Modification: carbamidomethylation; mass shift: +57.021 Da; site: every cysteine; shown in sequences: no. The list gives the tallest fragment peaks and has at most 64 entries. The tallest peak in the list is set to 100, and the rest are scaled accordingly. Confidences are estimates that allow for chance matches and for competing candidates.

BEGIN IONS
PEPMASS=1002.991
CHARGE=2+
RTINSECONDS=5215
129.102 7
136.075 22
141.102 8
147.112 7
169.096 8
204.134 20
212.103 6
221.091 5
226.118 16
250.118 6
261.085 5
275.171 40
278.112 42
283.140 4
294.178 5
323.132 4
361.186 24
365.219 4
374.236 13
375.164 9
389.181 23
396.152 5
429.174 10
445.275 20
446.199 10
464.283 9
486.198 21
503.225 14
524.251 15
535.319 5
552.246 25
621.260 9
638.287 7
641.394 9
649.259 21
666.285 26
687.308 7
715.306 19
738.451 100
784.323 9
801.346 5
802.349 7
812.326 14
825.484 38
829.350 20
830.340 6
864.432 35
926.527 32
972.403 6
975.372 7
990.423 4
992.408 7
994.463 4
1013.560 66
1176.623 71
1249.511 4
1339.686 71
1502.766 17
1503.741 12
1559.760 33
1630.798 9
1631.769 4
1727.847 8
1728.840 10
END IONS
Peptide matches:
- YNPAGYYYSTSPPVAVAGK (0.99)
PTMs: none
Share of listed intensity explained: 89%
Bonds covered: 16 of 18
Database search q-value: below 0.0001
Assigned peaks: 147.112 y1, 204.134 y2, 275.171 y3, 374.236 y4, 445.275 y5, 641.394 y7, 738.451 y8, 825.484 y9, 926.527 y10, 1013.560 y11, 1176.623 y12, 1339.686 y13, 1502.766 y14, 1559.760 y15, 1630.798 y16, 1727.847 y17, 864.432 y17++, 278.112 b2, 375.164 b3, 446.199 b4, 503.225 b5, 666.285 b6, 829.350 b7, 992.408 b8, 129.102 y1-H2O, 261.085 b2-NH3, 429.174 b4-NH3, 486.198 b5-NH3, 649.259 b6-NH3, 812.326 b7-NH3, 975.372 b8-NH3, 1249.511 b11-H2O, 250.118 a2, 638.287 a6, 994.463 parent-NH3++, 141.102 int PA-CO, 169.096 int PA, 212.103 int NP, 221.091 int GY, 226.118 int PAG, 283.140 int NPA, 294.178 int PPV, 365.219 int PPVA, 389.181 int PAGY, 464.283 int PPVAV, 535.319 int PPVAVA, 552.246 int PAGYY, 715.306 int PAGYYY, 136.075 Y immonium, 1728.840 y17 M+1

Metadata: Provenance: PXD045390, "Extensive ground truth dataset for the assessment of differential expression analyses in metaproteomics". For digestion, trypsin was used. These are HCD spectra acquired on Orbitrap Exploris 480.